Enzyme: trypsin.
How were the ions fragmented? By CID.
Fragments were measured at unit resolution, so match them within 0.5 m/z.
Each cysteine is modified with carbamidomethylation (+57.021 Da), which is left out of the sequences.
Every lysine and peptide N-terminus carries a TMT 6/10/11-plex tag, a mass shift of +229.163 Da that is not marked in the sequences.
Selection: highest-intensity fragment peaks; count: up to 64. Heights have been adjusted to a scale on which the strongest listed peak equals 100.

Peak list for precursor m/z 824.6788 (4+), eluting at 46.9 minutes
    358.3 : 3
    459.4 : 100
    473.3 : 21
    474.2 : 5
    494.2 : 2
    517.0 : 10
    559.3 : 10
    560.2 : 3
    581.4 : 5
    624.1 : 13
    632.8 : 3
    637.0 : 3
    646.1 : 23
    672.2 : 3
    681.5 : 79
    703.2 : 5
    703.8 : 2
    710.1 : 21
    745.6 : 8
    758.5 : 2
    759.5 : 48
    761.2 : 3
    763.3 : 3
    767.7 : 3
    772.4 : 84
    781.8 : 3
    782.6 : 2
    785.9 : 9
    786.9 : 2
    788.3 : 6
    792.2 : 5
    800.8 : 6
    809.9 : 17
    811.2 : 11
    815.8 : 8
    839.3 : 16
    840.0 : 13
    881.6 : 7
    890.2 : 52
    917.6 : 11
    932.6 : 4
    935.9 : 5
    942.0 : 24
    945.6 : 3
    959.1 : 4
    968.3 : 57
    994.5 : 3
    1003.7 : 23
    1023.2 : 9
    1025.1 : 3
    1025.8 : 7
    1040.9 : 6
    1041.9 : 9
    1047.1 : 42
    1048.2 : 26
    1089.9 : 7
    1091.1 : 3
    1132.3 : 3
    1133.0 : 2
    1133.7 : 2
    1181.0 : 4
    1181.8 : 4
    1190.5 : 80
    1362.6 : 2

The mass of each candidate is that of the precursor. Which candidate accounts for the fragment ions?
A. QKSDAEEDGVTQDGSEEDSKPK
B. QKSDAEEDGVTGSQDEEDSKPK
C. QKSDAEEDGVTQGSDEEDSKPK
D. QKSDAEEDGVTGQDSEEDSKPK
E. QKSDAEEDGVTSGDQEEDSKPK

Option B, QKSDAEEDGVTGSQDEEDSKPK. How many b and y ions match? 23 for A, 28 for B, 25 for C, 24 for D and 25 for E.

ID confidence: 0.99
Peak annotations:
459.4,b4(2+) or y4(2+)
1190.5,y18(2+) or b18(2+)
681.5,b8(2+)
968.3,y14(2+)
890.2,y12(2+)
759.5,b10(2+)
942.0,b20(3+)
646.1,y7(2+) or y14(3+)
1003.7,b15(2+)
710.1,b9(2+)
473.3,y2
809.9,b11(2+)
839.3,y11(2+)
624.1,b7(2+)
917.6,y4 or b4
811.2,y10(2+)
559.3,b6(2+)
517.0,y5(2+)
1025.8,y15(2+)
581.4,y6(2+)
474.2,y2 isotope